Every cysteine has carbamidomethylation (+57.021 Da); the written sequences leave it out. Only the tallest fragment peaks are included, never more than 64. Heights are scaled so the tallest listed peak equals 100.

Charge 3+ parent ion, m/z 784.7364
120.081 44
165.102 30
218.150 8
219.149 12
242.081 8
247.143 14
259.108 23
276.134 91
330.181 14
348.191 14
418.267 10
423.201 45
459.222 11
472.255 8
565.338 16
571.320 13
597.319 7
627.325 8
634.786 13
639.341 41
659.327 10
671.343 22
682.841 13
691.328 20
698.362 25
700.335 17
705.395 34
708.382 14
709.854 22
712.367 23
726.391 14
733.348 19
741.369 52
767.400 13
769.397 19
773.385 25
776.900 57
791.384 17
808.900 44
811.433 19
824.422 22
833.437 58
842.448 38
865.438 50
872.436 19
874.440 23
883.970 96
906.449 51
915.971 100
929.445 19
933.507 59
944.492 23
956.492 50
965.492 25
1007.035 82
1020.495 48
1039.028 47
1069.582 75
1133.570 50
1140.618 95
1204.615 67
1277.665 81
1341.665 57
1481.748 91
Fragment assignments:
218.15	y2+ +AK
418.27	y4+ +SL
565.34	y5+ +F
712.37	y6+ +M(+15.99)
769.40	y7+ +G
906.45	y8+ +H
1020.50	y9+ +N
1133.57	y10+ +L
1204.62	y11+ +A
1341.67	y12+ +H
671.34	y12++
773.39	y14++ +GF
808.90	y15++ +A
865.44	y16++ +L
915.97	y17++ +T
965.49	y18++ +V
1039.03	y19++ +F
276.13	b2+ +FQ
423.20	b3+ +F
705.40	y7-CH4SO+
842.45	y8-CH4SO+
1069.58	y10-CH4SO+
1140.62	y11-CH4SO+
1277.67	y12-CH4SO+
639.34	y12-CH4SO++
776.90	y15-CH4SO++
883.97	y17-CH4SO++
933.51	y18-CH4SO++
956.49	y18-H2O++
1007.04	y19-CH4SO++
259.11	b2-NH3+
219.15	int FV-CO
247.14	int FV
330.18	int FVT-H2O
348.19	int FVT
120.08	imm(F)
Match: FQFVTLAGFHALNHGM(+15.99)FSLAK, secure
Modified residues: oxidation on M16
Chemical formula: C111H162N28O27S
Calculated monoisotopic mass: 2351.1885 Da
Error: -0.5 ppm
Share of listed intensity explained: 73%
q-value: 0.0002
Measured neutral mass: 2351.187 Da
Residues the ladder does not order: F1-Q2, G8-F9, S18-L19, A20-K21

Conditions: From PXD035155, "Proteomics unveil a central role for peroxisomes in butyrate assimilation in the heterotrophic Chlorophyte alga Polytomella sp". This one is from Polytomella sp. SAG 198.80. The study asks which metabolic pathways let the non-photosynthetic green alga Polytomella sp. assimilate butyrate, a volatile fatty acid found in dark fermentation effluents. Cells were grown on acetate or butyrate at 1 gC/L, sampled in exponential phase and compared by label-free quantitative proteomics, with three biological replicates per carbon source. Experimental condition: strain: SAG 198.80; material: cells; medium: HBP medium with butyrate (1 gC/L); time: exponential growth phase. The protease used was trypsin. Note that the instrument was Q Exactive HF.